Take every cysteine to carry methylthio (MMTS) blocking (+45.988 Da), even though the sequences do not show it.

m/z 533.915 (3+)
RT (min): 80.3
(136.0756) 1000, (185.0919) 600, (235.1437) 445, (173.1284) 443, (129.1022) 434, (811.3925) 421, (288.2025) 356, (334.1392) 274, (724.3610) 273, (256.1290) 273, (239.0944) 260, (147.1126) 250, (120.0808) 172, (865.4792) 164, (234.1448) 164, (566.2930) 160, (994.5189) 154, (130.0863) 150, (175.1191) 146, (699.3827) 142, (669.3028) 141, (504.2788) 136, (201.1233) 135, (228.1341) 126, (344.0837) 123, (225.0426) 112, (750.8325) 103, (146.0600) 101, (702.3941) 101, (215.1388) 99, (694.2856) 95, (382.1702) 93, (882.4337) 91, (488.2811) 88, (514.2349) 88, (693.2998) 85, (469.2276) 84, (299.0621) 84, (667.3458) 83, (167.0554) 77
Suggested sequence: VYCGHEYTINNLK
Match confidence: 99%
Molecular formula: C70H106N18O21S2
Explained intensity: 39%
Cleavages seen: 7 of 12
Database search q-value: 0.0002
Protein: Hydroxyacylglutathione hydrolase, mitochondrial (HAGH, Q16775)
Location: 217-229
Neutral mass: 1598.723 Da
Explained peaks: y1-H2O+ 129.1022; y1-NH3+ 130.0863; immonium Y 136.0756; y1+ 147.1126; a2+ 235.1437; internal CGH 344.0837; y4+ 488.2811; y9++ 566.2930; y11++ 669.3028; y12++ 750.8325; y7+ 865.4792; y8+ 994.5189

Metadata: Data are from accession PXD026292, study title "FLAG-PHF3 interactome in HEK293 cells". The sample under study is from Homo sapiens. The study identifies PHF3 as a reader of the phosphorylated RNA polymerase II C-terminal domain and a regulator of transcription and mRNA stability. This dataset maps the PHF3 interactome: FLAG-tagged PHF3 was transiently expressed in HEK293T cells and immunoprecipitated with anti-FLAG beads, with empty-vector immunoprecipitations as controls, across several independent experiments. The sample: strain: HEK293T; material: cells (anti-FLAG immunoprecipitate); time: 48 h after transfection. Digestion: trypsin. Peptides were fragmented with HCD and the spectra were recorded on Q Exactive.